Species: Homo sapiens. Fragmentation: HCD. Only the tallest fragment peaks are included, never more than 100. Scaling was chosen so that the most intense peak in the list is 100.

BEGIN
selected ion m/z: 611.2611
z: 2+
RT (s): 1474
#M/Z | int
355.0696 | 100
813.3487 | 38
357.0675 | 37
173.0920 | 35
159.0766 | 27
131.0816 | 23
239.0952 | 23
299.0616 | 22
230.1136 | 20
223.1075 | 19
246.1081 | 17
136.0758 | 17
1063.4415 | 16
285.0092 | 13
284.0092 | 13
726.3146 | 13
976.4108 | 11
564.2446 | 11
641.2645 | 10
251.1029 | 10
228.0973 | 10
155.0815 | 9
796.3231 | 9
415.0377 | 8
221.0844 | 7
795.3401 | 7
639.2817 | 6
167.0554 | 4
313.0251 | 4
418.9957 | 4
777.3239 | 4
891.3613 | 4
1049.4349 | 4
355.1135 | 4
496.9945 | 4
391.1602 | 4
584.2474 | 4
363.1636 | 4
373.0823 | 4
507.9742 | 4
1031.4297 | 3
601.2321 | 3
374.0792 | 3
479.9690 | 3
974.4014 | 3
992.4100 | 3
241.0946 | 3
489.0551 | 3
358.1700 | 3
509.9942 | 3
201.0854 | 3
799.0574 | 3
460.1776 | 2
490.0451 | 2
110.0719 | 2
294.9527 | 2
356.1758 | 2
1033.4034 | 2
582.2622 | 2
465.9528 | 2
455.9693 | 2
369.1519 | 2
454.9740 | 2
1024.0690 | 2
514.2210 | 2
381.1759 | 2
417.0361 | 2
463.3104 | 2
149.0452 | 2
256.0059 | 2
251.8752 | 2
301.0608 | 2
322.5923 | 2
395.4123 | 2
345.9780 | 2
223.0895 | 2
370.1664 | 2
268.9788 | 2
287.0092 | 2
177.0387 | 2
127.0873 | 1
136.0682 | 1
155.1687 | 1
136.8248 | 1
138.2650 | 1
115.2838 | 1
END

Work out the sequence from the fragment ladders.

Taking the precursor at m/z 611.2611 with its charge of 2+, we get a neutral mass of 1220.508 Da.

Reading the y ions from the C-terminus, with water plus a proton (19.018) as the start:
y2 173.0920: +154.0742 = a gap that could be G + P
y3 230.1136: +57.0216 = G
y4 358.1700: +128.0564 = Q
y6 582.2622: +224.0922 = a gap that could be H + S
y7 639.2817: +57.0195 = G
y8 726.3146: +87.0329 = S
y9 813.3487: +87.0341 = S
y10 976.4108: +163.0621 = Y
y11 1063.4415: +87.0307 = S
From the end of the y ladder to the whole peptide (MH+): 158.07 = a gap that could be A + S, or G + T

The b-ion series, read from the N-terminus, with a start of 1.007 (one proton):
b2 159.0766: +158.0693 = a gap that could be A + S, or G + T
b3 246.1081: +87.0315 = S
b? 777.3239: +531.2158 = an unresolved gap
b? 992.4100: +215.0861 = a gap that could be N + T, or Q + S
b? 1049.4349: +57.0249 = G
Between the last b ion and the whole peptide (MH+ - H2O): 154.07 = a gap that could be G + P

Between the cleavages of b 777.3239 and y 582.2622, by the precursor mass: 137.06 = H
Between the cleavages of b 777.3239 and y 358.1700, by the precursor mass: 87.03 = S

Putting the steps together: {158.0693}SYSSGHSQG{154.0742}. This is not a full sequence.

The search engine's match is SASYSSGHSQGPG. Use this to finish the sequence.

SA weighs 158.069, for the gap of 158.0693.
PG weighs 154.074, for the gap of 154.0742.
The peptide's calculated mass is 1220.506 Da.

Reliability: very strong, 99%
Peaks accounted for:
- 110.07: imm H
- 131.08: a2
- 136.08: imm Y
- 155.08: y2-18
- 159.08: b2
- 173.09: y2
- 223.11: internal SY-28
- 228.10: b3-18
- 230.11: y3
- 246.11: b3
- 251.10: internal SY
- 358.17: y4
- 369.15: internal SSGH
- 391.16: b4-18
- 582.26: y6
- 639.28: y7
- 726.31: y8
- 777.32: b8
- 795.34: y9-18
- 796.32: y9-17
- 813.35: y9
- 974.40: b10-18
- 976.41: y10
- 992.41: b10
- 1049.43: b11
- 1063.44: y11